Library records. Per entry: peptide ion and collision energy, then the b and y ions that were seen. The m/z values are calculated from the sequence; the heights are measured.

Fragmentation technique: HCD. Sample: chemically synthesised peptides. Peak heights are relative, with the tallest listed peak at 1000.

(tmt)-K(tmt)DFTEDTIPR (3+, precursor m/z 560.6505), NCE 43
(175.119 270) y1
(272.172 370) y2
(294.218 40) b1^2
(351.731 710) b2^2
(385.256 60) y3
(425.265 100) b3^2
(475.789 110) b4^2
(486.303 640) y4
(540.310 160) b5^2
(587.428 10) b1
(597.824 1000) b6^2
(601.330 110) y5
(648.348 140) b7^2
(702.455 30) b2
(730.373 60) y6
(753.416 40) b9^2
(831.421 30) y7
(978.489 130) y8
(1093.516 40) y9
(1194.641 30) b6

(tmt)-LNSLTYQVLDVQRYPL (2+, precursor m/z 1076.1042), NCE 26
(229.155 130) y2
(343.254 260) b1
(457.297 120) b2
(544.329 120) b3
(657.413 220) b4
(676.378 160) y5
(758.461 150) b5
(775.446 830) y6
(880.499 480) b13^2
(890.473 150) y7
(921.524 80) b6
(962.031 1000) b14^2
(1003.557 110) y8
(1010.557 150) b15^2
(1049.583 150) b7
(1102.625 70) y9
(1148.651 180) b8
(1230.684 120) y10
(1261.735 110) b9
(1376.762 490) b10
(1393.747 110) y11
(1475.831 120) b11
(1494.795 70) y12
(1808.954 60) y15

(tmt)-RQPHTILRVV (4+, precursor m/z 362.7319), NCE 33
(118.086 20) y1
(193.639 60) b1^2
(217.155 40) y2
(243.674 80) y4^2
(250.152 140) b4^3
(257.669 100) b2^2
(283.835 40) b5^3
(300.216 10) y5^2
(306.195 540) b3^2
(312.199 20) y8^3
(373.256 180) y3
(374.724 610) b4^2
(386.271 60) b1
(411.258 160) b8^3
(425.248 120) b5^2
(467.795 10) y8^2
(481.790 20) b6^2
(486.340 1000) y4
(514.330 40) b2
(538.332 30) b7^2
(599.424 280) y5
(611.383 40) b3
(700.472 90) y6

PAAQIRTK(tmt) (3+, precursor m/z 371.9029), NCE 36
(169.097 110) b2
(240.134 20) b3
(317.216 20) y3^2
(368.193 10) b4
(373.758 50) y4^2
(376.276 160) y1
(437.787 60) y5^2
(473.306 390) y6^2
(477.323 260) y2
(508.824 1000) y7^2
(633.424 10) y3

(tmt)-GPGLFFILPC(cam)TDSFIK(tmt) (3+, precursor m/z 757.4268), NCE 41
(287.192 60) b1
(376.276 610) y1
(441.266 100) b3
(489.360 390) y2
(554.350 470) b4
(636.428 140) y3
(701.418 1000) b5
(723.460 240) y4
(838.487 130) y5
(848.487 840) b6
(939.535 110) y6
(961.571 230) b7
(1074.655 70) b8
(1099.566 50) y7
(1196.618 180) y8

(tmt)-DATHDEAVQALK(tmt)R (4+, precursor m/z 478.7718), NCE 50
(175.119 300) y1
(315.213 10) y6^3
(327.674 120) b4^2
(345.197 1000) b1
(358.753 20) y4^2
(385.188 320) b5^2
(416.234 730) b2
(422.782 20) y5^2
(449.709 120) b6^2
(485.227 50) b7^2
(507.835 30) y7^2
(517.282 630) b3
(572.356 20) y8^2
(629.869 20) y9^2
(645.461 10) y3
(654.341 20) b4
(716.498 30) y4
(769.368 20) b5
(844.557 20) y5
(943.625 10) y6

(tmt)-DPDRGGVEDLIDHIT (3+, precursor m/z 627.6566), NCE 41
(233.150 30) y2
(345.197 420) b1
(357.193 20) b4^2
(370.208 20) y3
(463.748 20) b7^2
(528.270 80) b8^2
(557.277 90) b3
(585.783 1000) b9^2
(642.325 350) b10^2
(698.867 120) b11^2
(756.381 790) b12^2
(955.473 40) y8
(1168.584 80) y11
(1170.559 30) b9
(1283.643 20) b10
(1511.754 10) b12

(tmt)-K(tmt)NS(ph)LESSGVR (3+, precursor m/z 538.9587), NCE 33
(175.119 1000) y1
(294.218 310) b1^2
(331.209 80) y3
(351.239 470) b2^2
(418.241 120) y4
(434.738 160) b3^2
(505.273 600) y5
(555.802 480) b5^2
(634.315 350) y6
(671.344 420) b8^2
(720.879 340) b9^2
(747.400 560) y7

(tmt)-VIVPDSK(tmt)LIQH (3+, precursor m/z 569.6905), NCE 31
(156.077 1000) y1
(284.135 180) y2
(329.239 110) b1
(397.219 50) y3
(442.323 110) b2
(477.800 160) y6^2
(510.303 20) y4
(541.391 190) b3
(583.840 30) y8^2
(599.384 250) b7^2
(655.926 330) b8^2
(712.468 400) b9^2
(753.471 70) b5
(776.497 380) b10^2

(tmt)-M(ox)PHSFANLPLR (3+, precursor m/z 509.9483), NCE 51
(175.119 1000) y1
(193.132 70) y3^2
(288.203 110) y2
(306.162 150) b3^2
(349.678 130) b4^2
(377.206 630) b1
(385.256 460) y3
(423.212 50) b5^2
(474.258 40) b2
(498.340 160) y4
(611.317 30) b3
(612.383 160) y5
(683.420 240) y6
(830.488 110) y7
(917.520 120) y8

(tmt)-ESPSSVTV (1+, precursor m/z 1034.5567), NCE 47
(219.134 60) y2
(359.213 1000) b1
(446.245 420) b2
(543.298 40) b3
(630.330 120) b4
(717.362 50) b5

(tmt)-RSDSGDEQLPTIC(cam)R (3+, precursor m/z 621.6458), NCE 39
(175.119 120) y1
(237.155 20) b2^2
(294.669 310) b3^2
(323.671 160) y5^2
(335.150 50) y2
(338.185 20) b4^2
(366.696 20) b5^2
(380.213 10) y6^2
(386.271 10) b1
(424.209 770) b6^2
(448.234 80) y3
(488.730 290) b7^2
(549.281 160) y4
(552.760 700) b8^2
(588.330 50) b3
(609.302 150) b9^2
(646.334 1000) y5
(657.828 10) b10^2
(708.352 30) b11^2
(732.384 10) b5
(759.418 130) y6
(844.909 10) b13^2
(847.411 100) b6
(887.477 40) y7
(976.453 80) b7
(1016.519 60) y8
(1104.512 80) b8
(1217.596 20) b9
(1275.600 20) y11

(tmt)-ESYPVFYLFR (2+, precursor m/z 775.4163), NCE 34
(175.119 950) y1
(322.187 130) y2
(359.213 980) b1
(435.271 110) y3
(446.245 680) b2
(598.335 80) y4
(609.308 1000) b3
(706.361 70) b4
(745.403 150) y5
(805.429 790) b5
(844.472 60) y6
(941.524 900) y7
(952.498 820) b6
(1104.588 270) y8
(1115.561 440) b7
(1191.620 530) y9
(1228.645 260) b8
(1375.714 110) b9

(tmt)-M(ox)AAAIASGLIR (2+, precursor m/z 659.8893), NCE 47
(175.119 1000) y1
(288.203 110) y2
(377.206 70) b1
(401.287 50) y3
(448.243 30) b2
(458.309 170) y4
(519.280 60) b3
(545.341 80) y5
(590.317 160) b4
(616.378 100) y6
(703.401 50) b5
(729.462 50) y7
(774.438 10) b6
(800.499 100) y8
(871.536 110) y9
(942.573 230) y10